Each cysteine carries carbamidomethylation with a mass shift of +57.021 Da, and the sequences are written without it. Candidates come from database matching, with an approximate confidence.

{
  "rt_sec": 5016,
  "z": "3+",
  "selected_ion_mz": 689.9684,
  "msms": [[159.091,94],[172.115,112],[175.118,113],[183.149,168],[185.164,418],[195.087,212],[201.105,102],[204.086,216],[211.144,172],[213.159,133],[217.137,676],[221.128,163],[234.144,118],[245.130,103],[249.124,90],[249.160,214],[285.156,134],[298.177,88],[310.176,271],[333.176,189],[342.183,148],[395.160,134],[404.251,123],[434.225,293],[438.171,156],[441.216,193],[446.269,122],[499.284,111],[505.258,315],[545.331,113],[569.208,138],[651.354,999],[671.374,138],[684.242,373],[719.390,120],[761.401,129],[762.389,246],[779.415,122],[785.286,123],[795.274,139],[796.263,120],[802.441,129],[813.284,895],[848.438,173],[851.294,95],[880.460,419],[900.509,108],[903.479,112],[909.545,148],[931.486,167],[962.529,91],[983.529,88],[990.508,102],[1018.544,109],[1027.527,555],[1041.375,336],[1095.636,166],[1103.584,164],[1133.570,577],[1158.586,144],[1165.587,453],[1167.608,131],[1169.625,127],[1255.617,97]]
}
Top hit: GHNEMDEPMFTQPLMYK
Estimated confidence: 99%
Mods: none | Elemental formula: C90H134N22O28S3 | Precursor error: -3.2 ppm | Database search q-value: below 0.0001 | Precursor neutral mass: 2066.883 Da
Fragment annotation: internal-PL-CO at 183.149 | b2 at 195.087 | internal-PL at 211.144 | internal-LM-CO at 217.137 | internal-FT-CO at 221.128 | internal-LM at 245.130 | internal-FT at 249.124 | y2 at 310.176 | internal-PLM at 342.183 | b4 at 438.171 | y3 at 441.216 | y8-H2O++ at 505.258 | b5 at 569.208 | y5 at 651.354 | b6 at 684.242 | y6-NH3 at 762.389 | y6 at 779.415 | a7 at 785.286 | b7-H2O at 795.274 | b7-NH3 at 796.263 | b7 at 813.284 | y7 at 880.460 | y8 at 1027.527 | b9 at 1041.375 | y9 at 1158.586 | y10 at 1255.617

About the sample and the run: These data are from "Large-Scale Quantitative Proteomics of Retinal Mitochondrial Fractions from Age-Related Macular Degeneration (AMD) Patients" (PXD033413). Species of origin: Homo sapiens. The sample: material: retinal pigment epithelium, organelle-enriched fraction; clinical group: early AMD (Minnesota Grading System stage 2). Enzyme: trypsin. Measured on Orbitrap Fusion Lumos.